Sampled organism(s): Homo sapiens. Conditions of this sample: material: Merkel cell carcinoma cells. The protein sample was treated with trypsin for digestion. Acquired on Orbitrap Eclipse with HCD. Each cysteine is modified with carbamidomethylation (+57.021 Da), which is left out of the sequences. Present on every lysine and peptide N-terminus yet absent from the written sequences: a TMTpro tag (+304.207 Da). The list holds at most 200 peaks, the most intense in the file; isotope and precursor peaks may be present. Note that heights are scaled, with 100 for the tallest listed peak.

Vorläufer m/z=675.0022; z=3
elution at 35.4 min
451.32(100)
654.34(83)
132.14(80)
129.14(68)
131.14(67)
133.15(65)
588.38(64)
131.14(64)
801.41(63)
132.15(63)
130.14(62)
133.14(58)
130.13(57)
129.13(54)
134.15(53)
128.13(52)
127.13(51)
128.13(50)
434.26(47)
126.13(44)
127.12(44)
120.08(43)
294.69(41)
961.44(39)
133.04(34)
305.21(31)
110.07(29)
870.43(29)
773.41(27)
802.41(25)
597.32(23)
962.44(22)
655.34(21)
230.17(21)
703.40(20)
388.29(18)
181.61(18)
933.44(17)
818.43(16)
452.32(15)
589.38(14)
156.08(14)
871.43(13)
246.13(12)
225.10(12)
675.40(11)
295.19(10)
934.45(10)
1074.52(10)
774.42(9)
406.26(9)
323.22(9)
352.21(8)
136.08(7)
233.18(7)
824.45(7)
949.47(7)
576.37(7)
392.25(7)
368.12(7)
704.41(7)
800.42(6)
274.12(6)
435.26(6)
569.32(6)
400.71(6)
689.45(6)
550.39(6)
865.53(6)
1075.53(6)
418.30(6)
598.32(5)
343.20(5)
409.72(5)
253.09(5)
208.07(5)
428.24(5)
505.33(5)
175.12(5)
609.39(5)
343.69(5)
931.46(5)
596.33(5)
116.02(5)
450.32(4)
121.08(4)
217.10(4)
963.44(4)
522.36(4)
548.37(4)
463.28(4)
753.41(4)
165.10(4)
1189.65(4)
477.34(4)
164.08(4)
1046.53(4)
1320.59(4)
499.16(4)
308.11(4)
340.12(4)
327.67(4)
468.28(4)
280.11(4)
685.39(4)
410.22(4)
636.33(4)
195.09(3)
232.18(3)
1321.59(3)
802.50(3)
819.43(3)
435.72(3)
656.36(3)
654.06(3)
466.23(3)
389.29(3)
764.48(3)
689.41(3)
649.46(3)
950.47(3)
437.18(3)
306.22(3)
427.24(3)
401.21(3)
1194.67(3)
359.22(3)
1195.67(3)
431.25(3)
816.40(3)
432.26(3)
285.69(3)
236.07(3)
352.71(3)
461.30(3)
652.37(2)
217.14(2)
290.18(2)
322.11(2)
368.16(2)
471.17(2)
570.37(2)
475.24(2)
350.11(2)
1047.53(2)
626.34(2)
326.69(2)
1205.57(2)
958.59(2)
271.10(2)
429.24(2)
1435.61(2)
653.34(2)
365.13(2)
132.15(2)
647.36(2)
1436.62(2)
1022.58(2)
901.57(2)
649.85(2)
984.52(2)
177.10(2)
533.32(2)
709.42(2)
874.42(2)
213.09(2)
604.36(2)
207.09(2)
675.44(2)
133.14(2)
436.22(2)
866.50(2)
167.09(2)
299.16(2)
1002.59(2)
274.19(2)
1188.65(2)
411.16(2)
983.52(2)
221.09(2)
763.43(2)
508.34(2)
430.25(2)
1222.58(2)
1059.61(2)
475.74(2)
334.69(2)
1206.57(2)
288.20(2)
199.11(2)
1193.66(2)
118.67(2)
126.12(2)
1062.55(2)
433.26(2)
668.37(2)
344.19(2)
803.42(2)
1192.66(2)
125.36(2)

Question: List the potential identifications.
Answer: EYGFCIMDN[Deamidated]HK, 0.99

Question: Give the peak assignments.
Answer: y1 451.32, y2 588.38, y2(2+) 294.69, y3 703.40, y3(2+) 352.21, y4 818.43, y4(2+) 409.72, y5 949.47, y5(2+) 475.24, y6 1062.55, y7 1222.58, b1 434.26, b2 597.32, b3 654.34, b4 801.41, b5 961.44, b6 1074.52, b7 1205.57, b8 1320.59, b9 1435.61, y2-H2O 570.37, y3-H2O 685.39, y3-NH3(2+) 343.69, y4-H2O 800.42, y4-H2O(2+) 400.71, y4-NH3(2+) 401.21, y5-H2O 931.46, y5-H2O(2+) 466.23, b3-H2O 636.33, a1 406.26, a2 569.32, a3 626.34, a4 773.41, a5 933.44, a6 1046.53, int(YG) 221.09, int(N[Deamidated]H-CO) 225.10, int(CI-CO) 246.13, int(N[Deamidated]H) 253.09, int(CI) 274.12, int(FC-CO) 280.11, int(FC) 308.11, int(GFC) 365.13, int(DN[Deamidated]H) 368.12, int(YGF) 368.16, int(MDN[Deamidated]H) 499.16, imm H 110.07, imm F 120.08, imm C(cam) 133.04, imm Y 136.08, intact tag 305.21, reporter 126.12, reporter 126.13, reporter 127.12, reporter 127.13, reporter 128.13, reporter 128.13, reporter 129.13, reporter 129.14, reporter 130.13, reporter 130.14, reporter 131.14, reporter 131.14, reporter 132.14, reporter 132.15, reporter 132.15, reporter 133.14, reporter 133.14, reporter 133.15, reporter 134.15, imm F 13C 121.08, y2(2+) 13C 295.19, intact tag 13C 306.22, y3-NH3(2+) 13C 344.19, y3(2+) 13C 352.71, y4(2+) 13C 410.22, b1 13C 435.26, y1 13C 452.32, y5(2+) 13C 475.74, y2 13C 589.38, b2 13C 598.32, b3 13C 655.34, y3 13C 704.41, a4 13C 774.42, b4 13C 802.41, b4 13C2 803.42, y4 13C 819.43, a5 13C 934.45, y5 13C 950.47, b5 13C 962.44, b5 13C2 963.44, a6 13C 1047.53, b6 13C 1075.53, b7 13C 1206.57, b8 13C 1321.59, b9 13C 1436.62

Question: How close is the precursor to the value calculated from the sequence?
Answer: The theoretical value, m/z 675.0018, yields a relative error of +0.6 ppm.

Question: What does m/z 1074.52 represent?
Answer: m/z 1074.52 is assigned as b6, that is, the first 6 residues (EYGFCI), charge 1+.

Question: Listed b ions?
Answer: b1, b2, b3, b4, b5, b6, b7, b8 and b9.